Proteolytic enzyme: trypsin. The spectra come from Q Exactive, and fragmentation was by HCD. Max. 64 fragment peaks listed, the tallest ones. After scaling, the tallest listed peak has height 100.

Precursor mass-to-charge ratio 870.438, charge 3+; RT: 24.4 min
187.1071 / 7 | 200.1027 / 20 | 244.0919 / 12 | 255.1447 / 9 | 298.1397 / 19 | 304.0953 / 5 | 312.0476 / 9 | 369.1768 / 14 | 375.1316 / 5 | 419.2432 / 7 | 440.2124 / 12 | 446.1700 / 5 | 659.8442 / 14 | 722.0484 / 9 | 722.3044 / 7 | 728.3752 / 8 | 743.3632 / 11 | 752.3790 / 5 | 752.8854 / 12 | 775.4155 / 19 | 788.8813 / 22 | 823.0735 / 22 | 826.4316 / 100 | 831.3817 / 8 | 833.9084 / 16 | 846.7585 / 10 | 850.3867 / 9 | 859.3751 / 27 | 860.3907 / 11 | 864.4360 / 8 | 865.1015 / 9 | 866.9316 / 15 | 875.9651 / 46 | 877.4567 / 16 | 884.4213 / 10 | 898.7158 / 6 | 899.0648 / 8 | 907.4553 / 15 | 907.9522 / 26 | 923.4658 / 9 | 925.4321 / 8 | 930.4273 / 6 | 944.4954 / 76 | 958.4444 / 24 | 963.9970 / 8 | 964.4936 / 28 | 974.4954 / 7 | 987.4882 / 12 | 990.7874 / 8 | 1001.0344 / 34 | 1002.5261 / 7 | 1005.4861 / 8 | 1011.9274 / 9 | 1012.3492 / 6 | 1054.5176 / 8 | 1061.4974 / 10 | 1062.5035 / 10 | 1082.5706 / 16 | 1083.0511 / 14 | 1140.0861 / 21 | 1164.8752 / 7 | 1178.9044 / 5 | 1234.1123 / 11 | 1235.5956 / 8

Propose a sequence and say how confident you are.
#1 AAGMDYLHVPVRGGPTPDQVEIMR [high]

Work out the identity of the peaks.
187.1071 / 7 [?] | 200.1027 / 20 [b3] | 244.0919 / 12 [int. DQ] | 255.1447 / 9 [?] | 298.1397 / 19 [?] | 304.0953 / 5 [int. GMD] | 312.0476 / 9 [?] | 369.1768 / 14 [?] | 375.1316 / 5 [int. AGMD] | 419.2432 / 7 [y3] | 440.2124 / 12 [int. PDQV] | 446.1700 / 5 [b5] | 659.8442 / 14 [?] | 722.0484 / 9 [?] | 722.3044 / 7 [?] | 728.3752 / 8 [y13(2+)] | 743.3632 / 11 [?] | 752.3790 / 5 [b15-H2O(2+)] | 752.8854 / 12 [?] | 775.4155 / 19 [y6] | 788.8813 / 22 [?] | 823.0735 / 22 [y22(3+)] | 826.4316 / 100 [y15(2+)] | 831.3817 / 8 [a8] | 833.9084 / 16 [?] | 846.7585 / 10 [y23(3+)] | 850.3867 / 9 [?] | 859.3751 / 27 [b8] | 860.3907 / 11 [?] | 864.4360 / 8 [prec-H2O(3+)] | 865.1015 / 9 [?] | 866.9316 / 15 [?] | 875.9651 / 46 [y16(2+)] | 877.4567 / 16 [?] | 884.4213 / 10 [?] | 898.7158 / 6 [?] | 899.0648 / 8 [?] | 907.4553 / 15 [?] | 907.9522 / 26 [?] | 923.4658 / 9 [?] | 925.4321 / 8 [?] | 930.4273 / 6 [?] | 944.4954 / 76 [y17(2+)] | 958.4444 / 24 [b9] | 963.9970 / 8 [?] | 964.4936 / 28 [?] | 974.4954 / 7 [?] | 987.4882 / 12 [y8] | 990.7874 / 8 [?] | 1001.0344 / 34 [y18(2+)] | 1002.5261 / 7 [?] | 1005.4861 / 8 [?] | 1011.9274 / 9 [?] | 1012.3492 / 6 [?] | 1054.5176 / 8 [?] | 1061.4974 / 10 [?] | 1062.5035 / 10 [?] | 1082.5706 / 16 [y19(2+)] | 1083.0511 / 14 [?] | 1140.0861 / 21 [y20(2+)] | 1164.8752 / 7 [?] | 1178.9044 / 5 [?] | 1234.1123 / 11 [y22(2+)] | 1235.5956 / 8 [?]